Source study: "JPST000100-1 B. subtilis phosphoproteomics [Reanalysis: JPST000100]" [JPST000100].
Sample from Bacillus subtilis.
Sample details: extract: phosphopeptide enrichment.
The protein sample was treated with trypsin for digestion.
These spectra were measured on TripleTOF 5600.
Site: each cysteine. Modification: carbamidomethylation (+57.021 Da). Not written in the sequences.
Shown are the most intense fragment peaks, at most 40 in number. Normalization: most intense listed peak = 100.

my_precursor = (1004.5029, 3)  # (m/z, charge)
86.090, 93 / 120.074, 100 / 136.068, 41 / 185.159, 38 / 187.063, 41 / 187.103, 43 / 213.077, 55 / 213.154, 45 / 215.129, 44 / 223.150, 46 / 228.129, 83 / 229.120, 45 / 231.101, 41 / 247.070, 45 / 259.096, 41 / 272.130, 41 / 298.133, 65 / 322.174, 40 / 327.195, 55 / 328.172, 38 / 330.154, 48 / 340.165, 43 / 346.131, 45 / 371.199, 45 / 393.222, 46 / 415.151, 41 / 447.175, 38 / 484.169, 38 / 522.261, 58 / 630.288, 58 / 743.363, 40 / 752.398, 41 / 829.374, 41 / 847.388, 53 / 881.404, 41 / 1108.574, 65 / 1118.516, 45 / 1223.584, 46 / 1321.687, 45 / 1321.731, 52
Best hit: SDTDTEVVVQVIEQFVNGGLETEEAFR
Estimated probability: 0.60
Peak labels: y3+ = 393.222; y4+ = 522.261; y7+ = 881.404; b8-H2O+ = 829.374